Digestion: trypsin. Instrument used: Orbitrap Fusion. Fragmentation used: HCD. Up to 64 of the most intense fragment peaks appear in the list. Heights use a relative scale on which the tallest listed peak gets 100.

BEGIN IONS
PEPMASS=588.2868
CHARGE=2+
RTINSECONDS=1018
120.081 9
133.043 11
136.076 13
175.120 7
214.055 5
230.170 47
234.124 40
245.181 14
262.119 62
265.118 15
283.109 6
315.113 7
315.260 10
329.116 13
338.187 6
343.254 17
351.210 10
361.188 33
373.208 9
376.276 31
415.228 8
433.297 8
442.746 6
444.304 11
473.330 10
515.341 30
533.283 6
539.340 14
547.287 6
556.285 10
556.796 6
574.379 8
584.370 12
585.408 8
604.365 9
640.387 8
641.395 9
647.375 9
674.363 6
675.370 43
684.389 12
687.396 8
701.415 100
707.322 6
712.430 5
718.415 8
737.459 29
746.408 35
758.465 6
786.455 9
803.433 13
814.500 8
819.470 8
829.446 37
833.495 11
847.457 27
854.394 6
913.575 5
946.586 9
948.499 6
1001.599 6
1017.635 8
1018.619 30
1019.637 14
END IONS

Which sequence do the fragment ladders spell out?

A precursor at m/z 588.2868 with charge 2+ means a neutral mass of 1174.559 Da.

b series (read from the N-terminus; start 1.007, a proton):
b1 343.254: +342.247 = L/I with the terminal +229.16
b2 444.304: +101.050 = T
b3 515.341: +71.037 = A
b4 675.370: +160.029 = C(+57.02)
b5 746.408: +71.038 = A
b6 847.457: +101.049 = T
Taking water and the last b ion from MH+ leaves 310.10 = possibly M(+15.99) + Y (order not shown)

Reading, N- to C-terminus: [TMT6plex]-LTAC[Carbamidomethyl]AT<310.10> (unresolved stretches are given as masses). Each L may be isoleucine.

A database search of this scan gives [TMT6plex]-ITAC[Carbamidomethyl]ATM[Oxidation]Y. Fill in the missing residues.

The gap of 310.10 is M[Oxidation]Y, calculated 310.099.
Calculated mass 1174.557 Da; observed 1174.559 Da.

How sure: high
Fragment matches: intact tag = 230.170 | b4 = 675.370 | b6-18 = 829.446 | b5 = 746.408 | b3 = 515.341 | b6 = 847.457 | b1 = 343.254 | y2-64 = 265.118 | immonium Y = 136.076 | y2 = 329.116 | immonium C(cam) = 133.043 | b2 = 444.304 | prec-64^2 = 556.285 | a1 = 315.260 | a4 = 647.375 | a5 = 718.415